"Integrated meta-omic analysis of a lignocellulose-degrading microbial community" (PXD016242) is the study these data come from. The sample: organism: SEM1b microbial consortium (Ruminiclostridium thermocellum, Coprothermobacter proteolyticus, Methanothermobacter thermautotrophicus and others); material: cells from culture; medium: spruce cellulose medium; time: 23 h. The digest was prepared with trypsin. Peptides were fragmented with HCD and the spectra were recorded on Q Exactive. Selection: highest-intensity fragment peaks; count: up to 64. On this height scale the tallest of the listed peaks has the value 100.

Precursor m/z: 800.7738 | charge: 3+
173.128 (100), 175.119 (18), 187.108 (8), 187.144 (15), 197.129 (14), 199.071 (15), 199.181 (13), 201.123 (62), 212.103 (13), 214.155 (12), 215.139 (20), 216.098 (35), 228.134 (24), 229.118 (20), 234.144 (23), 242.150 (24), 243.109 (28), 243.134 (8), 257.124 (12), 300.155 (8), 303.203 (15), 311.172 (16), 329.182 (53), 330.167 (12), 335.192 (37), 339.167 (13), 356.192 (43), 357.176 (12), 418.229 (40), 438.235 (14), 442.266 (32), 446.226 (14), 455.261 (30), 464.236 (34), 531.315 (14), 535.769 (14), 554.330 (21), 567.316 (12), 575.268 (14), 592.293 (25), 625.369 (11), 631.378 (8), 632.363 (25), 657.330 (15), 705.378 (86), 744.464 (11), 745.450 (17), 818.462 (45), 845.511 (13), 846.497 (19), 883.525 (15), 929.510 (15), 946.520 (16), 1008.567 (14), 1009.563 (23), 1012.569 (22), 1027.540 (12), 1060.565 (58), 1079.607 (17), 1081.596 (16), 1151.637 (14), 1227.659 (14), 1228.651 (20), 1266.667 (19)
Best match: TVQIVKDVESQINQILQETSK, 99%
Chemical formula: C103H178N28O37; Mass error: +3.7 ppm; Matched intensity: 60%; Cleavages seen: 14 of 20; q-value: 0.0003; Species: Acetivibrio thermocellus; Measured neutral mass: 2399.300 Da; Stretches of unproven order: T1-V2, V5-V8, S10-Q11, S20-K21
Peak identities:
mz,ion
173.128,a2
201.123,b2
214.155,int. QI-CO
216.098,int. SQ
228.134,int. VQ
229.118,int. VE
234.144,y2
242.150,int. QI
243.109,int. NQ
311.172,b3-H2O
329.182,b3
335.192,y3
356.192,int. QIN
442.266,b4
446.226,y4-H2O
464.236,y4
575.268,y5-NH3
592.293,y5
705.378,y6
818.462,y7
883.525,b8
946.520,y8
1012.569,b9
1060.565,y9
1081.596,b10-H2O
1227.659,b11